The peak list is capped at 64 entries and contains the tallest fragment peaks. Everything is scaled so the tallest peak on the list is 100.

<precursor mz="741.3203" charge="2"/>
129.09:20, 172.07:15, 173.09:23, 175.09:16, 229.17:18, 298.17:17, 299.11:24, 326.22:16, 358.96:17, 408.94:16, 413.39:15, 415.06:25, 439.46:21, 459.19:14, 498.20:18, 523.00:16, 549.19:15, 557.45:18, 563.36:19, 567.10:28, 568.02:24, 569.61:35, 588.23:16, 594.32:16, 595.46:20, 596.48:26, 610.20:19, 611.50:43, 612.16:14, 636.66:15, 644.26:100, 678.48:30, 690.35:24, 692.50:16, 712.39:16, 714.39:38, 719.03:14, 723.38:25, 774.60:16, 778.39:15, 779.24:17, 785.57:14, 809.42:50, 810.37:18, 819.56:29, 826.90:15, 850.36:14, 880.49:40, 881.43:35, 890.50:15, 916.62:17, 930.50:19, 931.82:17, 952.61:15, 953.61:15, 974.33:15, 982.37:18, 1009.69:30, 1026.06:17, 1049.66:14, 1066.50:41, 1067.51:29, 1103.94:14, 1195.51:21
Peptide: NGDEGEAMDLFQR (90%)
Formula: C60H92N18O24S
Mass error: +0.5 ppm
Bonds covered: 8 of 12
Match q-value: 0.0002
Precursor neutral mass: 1480.626 Da
Fragment ions: 175.09 -> y(1) | 563.36 -> y(4) | 678.48 -> y(5) | 809.42 -> y(6) | 880.49 -> y(7) | 1066.50 -> y(9) | 1195.51 -> y(10) | 172.07 -> b(2) | 810.37 -> y(6)+i | 1067.51 -> y(9)+i

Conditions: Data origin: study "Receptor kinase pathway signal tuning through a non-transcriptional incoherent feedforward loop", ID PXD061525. Source organism: Arabidopsis thaliana. Experimental condition: treatment: CLE45 peptide; material: roots; dose: 20 nM; time: 3 h treatment; extract: anti-GFP immunoprecipitate, gel lane 15-250 kDa. For digestion, trypsin was used. The instrument in this experiment was Orbitrap Fusion. Fragment m/z values are accurate only to about 0.5.